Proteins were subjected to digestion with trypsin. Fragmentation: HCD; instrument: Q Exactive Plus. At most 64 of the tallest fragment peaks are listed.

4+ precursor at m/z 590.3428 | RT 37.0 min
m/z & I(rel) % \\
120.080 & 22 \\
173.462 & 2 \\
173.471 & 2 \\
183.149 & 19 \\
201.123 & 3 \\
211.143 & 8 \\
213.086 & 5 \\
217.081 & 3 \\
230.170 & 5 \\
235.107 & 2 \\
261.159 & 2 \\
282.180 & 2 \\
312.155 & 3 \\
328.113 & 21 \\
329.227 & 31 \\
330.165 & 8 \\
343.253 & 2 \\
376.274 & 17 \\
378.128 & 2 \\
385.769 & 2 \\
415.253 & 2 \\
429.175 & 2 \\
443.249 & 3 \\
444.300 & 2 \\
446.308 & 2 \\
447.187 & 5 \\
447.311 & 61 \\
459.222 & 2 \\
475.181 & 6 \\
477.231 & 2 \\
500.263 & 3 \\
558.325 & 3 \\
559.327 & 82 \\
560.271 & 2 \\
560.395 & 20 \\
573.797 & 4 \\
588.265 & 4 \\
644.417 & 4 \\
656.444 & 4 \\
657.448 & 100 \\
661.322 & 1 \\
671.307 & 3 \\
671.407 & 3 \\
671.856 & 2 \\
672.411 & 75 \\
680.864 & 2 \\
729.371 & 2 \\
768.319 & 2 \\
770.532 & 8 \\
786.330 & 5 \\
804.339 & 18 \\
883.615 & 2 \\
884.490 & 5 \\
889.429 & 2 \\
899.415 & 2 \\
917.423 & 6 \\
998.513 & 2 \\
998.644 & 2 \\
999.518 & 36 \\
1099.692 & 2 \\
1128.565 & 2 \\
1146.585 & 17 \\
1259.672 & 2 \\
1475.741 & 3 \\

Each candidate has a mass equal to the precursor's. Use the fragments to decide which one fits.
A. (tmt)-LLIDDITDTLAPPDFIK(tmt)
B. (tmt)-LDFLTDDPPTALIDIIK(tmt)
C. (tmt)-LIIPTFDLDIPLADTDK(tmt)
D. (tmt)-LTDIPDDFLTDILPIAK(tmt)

Option D: (tmt)-LTDIPDDFLTDILPIAK(tmt). Per candidate, the matched b and y ions number 2 for A, 3 for B, 2 for C and 19 for D.

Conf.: high
Annotated peaks:
* 120.080 = imm F
* 183.149 = internal-IP-CO
* 211.143 = internal-IP
* 213.086 = internal-PD
* 217.081 = internal-TD
* 230.170 = tag ion
* 261.159 = internal-FL
* 282.180 = internal-PIA
* 312.155 = internal-TDI-H2O
* 328.113 = internal-PDD
* 329.227 = y4++
* 330.165 = internal-TDI
* 343.253 = b1
* 376.274 = y1
* 378.128 = internal-DDF
* 385.769 = y5++
* 443.249 = internal-LTDI
* 444.300 = b2
* 447.311 = y2
* 475.181 = internal-PDDF
* 477.231 = internal-DFLT
* 559.327 = b3
* 560.395 = y3
* 588.265 = internal-PDDFL
* 644.417 = a4
* 657.448 = y4
* 672.411 = b4
* 770.532 = y5
* 883.615 = y6
* 884.490 = b6
* 998.644 = y7
* 999.518 = b7
* 1099.692 = y8
* 1128.565 = b8-H2O
* 1146.585 = b8
* 1259.672 = b9
* 1475.741 = b11